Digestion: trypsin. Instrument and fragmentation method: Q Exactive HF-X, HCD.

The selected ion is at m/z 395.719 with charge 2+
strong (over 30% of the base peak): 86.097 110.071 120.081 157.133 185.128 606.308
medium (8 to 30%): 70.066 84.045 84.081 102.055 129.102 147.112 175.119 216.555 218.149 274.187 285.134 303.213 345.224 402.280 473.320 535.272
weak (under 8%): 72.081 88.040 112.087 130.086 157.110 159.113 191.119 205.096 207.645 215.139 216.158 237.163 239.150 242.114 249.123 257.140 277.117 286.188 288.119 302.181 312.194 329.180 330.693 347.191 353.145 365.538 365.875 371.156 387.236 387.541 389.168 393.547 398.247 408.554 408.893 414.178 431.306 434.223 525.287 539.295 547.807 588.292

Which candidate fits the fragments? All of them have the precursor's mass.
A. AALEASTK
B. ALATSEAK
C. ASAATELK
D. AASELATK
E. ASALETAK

Answer: B

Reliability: very strong
Interpreted peaks: [(84.045, "E-H2O immonium"), (84.081, "K-NH3 immonium"), (86.097, "L/I immonium"), (102.055, "E immonium"), (129.102, "y1-H2O"), (130.086, "y1-NH3"), (147.112, "y1"), (157.133, "a2"), (185.128, "b2"), (218.149, "y2"), (288.119, "SEA internal"), (329.180, "y3-H2O"), (347.191, "y3"), (389.168, "ATSE internal"), (434.223, "y4"), (535.272, "y5"), (588.292, "y6-H2O"), (606.308, "y6")]